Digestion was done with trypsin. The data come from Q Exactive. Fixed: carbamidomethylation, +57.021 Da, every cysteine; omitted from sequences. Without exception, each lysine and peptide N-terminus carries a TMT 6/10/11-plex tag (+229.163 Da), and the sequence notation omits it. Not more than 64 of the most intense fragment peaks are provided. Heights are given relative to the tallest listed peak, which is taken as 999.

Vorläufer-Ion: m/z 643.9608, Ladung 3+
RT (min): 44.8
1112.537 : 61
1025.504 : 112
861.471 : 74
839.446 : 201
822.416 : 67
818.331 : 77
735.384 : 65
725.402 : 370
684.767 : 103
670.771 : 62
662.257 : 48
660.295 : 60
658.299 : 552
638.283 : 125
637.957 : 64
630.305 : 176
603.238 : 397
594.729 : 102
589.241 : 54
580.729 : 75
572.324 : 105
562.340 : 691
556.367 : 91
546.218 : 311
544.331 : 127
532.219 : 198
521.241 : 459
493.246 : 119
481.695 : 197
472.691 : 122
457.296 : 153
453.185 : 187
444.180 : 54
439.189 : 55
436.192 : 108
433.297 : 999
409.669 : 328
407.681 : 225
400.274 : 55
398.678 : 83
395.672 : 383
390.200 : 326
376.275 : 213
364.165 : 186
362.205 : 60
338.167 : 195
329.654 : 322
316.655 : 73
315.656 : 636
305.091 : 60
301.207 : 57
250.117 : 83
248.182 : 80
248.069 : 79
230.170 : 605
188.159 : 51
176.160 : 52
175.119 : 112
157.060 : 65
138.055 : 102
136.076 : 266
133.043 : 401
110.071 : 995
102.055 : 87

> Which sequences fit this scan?
CMHCSGENYEGK
Match probability: 99%
Other candidates: none found

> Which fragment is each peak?
433.297 y2+
110.071 immonium H
562.340 y3+
230.170 cleaved tag
658.299 b3+
521.241 b2+
133.043 immonium C(cam)
603.238 b8++
725.402 y4+
409.669 b4++
390.200 b1+
329.654 b3++
546.218 b7++
136.076 immonium Y
376.275 y1+
839.446 y5+
481.695 b6++
453.185 b5++
630.305 a3+
544.331 y3-H2O+
638.283 precursor-NH3+++
472.691 b6-H2O++
493.246 a2+
1025.504 y7+
684.767 b9++
594.729 b8-NH3++
102.055 immonium E
248.069 internal CS
818.331 b4+
822.416 y5-NH3+
637.957 precursor-H2O+++
1112.537 y8+
305.091 internal CSG
362.205 a1+
444.180 b5-H2O++

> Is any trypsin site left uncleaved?
None present.